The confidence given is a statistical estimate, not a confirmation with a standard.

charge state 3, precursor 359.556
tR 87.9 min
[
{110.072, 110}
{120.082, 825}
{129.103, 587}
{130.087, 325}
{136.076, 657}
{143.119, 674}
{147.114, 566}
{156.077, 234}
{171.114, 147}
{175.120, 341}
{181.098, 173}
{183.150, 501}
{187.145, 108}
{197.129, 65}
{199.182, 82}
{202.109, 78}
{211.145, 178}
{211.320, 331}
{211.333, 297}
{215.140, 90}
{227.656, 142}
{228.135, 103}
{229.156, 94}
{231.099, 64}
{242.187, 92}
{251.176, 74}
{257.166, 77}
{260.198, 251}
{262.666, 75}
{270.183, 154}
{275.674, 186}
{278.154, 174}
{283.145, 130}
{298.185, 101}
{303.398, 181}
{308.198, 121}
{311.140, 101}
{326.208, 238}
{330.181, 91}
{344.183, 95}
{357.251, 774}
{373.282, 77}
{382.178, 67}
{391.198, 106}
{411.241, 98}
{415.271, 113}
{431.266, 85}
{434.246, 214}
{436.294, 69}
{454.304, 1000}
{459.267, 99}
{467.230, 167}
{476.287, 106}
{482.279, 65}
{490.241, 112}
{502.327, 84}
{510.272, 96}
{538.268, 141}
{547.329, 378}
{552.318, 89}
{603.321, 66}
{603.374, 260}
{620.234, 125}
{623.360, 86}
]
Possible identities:
1. LKYFAPPIK [0.99]
Modified residues: none
Elemental formula: C55H85N11O11
Calculated monoisotopic mass: 1075.6430 Da
Intensity explained: 43%
Backbone bonds with an ion: 6 of 8
From protein: Large ribosomal subunit protein uL16m (mRpL16, O46082)
Location: 39-47
Measured neutral mass: 1075.646 Da
Specificity: one end was not made by the enzyme
Order not fixed by the main ion series: L1-K2, Y3-F4
Marked peaks: 147.114 y1, 260.198 y2, 357.251 y3, 454.304 y4, 227.656 y4++, 242.187 b2, 552.318 b4, 623.360 b5, 129.103 y1-H2O, 130.087 y1-NH3, 436.294 y4-H2O, 308.198 int(PPI), 382.178 int(YFA), 510.272 int(KYFA), 120.082 imm(F), 136.076 imm(Y)

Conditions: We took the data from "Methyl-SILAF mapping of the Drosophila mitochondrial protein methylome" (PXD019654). Species: Drosophila melanogaster. Digested with trypsin. The data were collected using HCD fragmentation.